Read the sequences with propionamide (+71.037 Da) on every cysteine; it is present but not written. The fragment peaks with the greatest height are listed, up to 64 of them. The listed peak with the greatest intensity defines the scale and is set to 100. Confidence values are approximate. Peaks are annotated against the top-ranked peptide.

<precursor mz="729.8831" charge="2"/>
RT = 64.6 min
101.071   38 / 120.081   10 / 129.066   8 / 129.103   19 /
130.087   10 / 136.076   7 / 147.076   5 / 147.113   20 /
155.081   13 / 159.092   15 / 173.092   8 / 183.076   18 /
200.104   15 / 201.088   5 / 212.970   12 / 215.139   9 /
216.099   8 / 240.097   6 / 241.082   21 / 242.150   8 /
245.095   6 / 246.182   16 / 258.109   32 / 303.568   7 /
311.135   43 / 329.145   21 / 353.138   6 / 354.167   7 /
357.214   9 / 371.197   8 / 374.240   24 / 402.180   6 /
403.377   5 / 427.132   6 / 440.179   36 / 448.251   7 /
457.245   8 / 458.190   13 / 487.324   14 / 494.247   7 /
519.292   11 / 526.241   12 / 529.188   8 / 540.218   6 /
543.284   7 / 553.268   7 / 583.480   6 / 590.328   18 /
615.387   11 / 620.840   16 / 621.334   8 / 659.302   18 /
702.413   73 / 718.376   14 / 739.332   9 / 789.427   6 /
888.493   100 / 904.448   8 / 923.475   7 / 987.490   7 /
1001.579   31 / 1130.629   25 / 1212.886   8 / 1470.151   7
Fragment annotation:
ion	m/z
y7	888.493
y6	702.413
b3-H2O	311.135
imm(Q)	101.071
b4-H2O	440.179
int. QE	258.109
y8	1001.579
y9	1130.629
y3	374.240
b3	329.145
y1	147.113
y1-H2O	129.103
b2-H2O	183.076
y2	246.182
y10-H2O^2	620.840
int. AQ	200.104
imm(W)	159.092
y4	487.324
b4	458.190
y5	615.387
y1-NH3	130.087
y3-NH3	357.214
a2	173.092
y10-NH3^2	621.334
int. QL	242.150
int. SQ	216.099
b5-H2O	553.268
int. QE-H2O	240.097
int. WSQ	402.180
b2	201.088
First choice: EAQELWSQLQVK
Confidence in the match: firm, 99%
Other candidates: n/a
Modified residues: none | Molecular formula: C65H103N17O21 | Calculated mass: 1457.7514 Da | Matched intensity: 68% | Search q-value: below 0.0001 | Protein's organism: Bos taurus | Order taken from the database: E1-A2

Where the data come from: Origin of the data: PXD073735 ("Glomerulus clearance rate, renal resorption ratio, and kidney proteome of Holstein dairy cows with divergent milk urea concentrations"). Sample origin: Bos taurus. The sample: strain: German Holstein; material: kidney cortex and medulla; medium: total mixed ration, 15% crude protein. The digesting enzyme was trypsin. Mass spectrometer used: Q Exactive HF.